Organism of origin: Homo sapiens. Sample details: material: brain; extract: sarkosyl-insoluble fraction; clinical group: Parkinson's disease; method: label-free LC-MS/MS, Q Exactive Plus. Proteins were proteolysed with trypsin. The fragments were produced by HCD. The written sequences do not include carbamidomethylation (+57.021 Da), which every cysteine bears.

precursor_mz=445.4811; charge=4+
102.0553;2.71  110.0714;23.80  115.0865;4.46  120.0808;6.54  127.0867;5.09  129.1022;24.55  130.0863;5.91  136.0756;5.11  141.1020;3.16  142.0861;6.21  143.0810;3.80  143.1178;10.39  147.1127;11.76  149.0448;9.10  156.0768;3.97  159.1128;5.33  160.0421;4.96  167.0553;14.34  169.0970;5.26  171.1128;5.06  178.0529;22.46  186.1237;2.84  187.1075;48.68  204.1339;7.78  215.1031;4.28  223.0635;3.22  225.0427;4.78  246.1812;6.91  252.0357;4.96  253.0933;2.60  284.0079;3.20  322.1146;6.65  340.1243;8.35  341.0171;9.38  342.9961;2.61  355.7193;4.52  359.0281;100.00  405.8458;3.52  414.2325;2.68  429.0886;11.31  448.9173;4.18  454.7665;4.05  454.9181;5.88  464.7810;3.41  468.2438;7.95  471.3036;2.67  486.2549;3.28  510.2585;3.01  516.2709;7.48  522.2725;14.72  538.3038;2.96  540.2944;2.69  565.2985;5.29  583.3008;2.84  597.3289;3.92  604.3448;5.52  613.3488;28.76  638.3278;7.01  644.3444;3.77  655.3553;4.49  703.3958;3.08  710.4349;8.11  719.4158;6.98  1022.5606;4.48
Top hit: DVSDHPAEERPTLKGK
Confidence: good, 90%
Chemical formula: C75H123N23O27
Calculated monoisotopic mass: 1777.8959 Da
Error: -0.3 ppm
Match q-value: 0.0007
Source protein: Protocadherin-19 (PCDH19, Q8TAB3)
Location: 1021-1036
Taxon: Homo sapiens
Fragment assignments: 102.0553 (imm. E), 110.0714 (imm. H), 129.1022 (y1-H2O), 130.0863 (y1-NH3), 147.1127 (y1), 186.1237 (y2-H2O), 187.1075 (a2), 204.1339 (y2), 215.1031 (b2), 322.1146 (internal SDH-H2O), 340.1243 (internal SDH), 454.9181 (y12³⁺), 464.7810 (y8²⁺), 522.2725 (y14³⁺), 604.3448 (y11-H2O²⁺), 613.3488 (y11²⁺)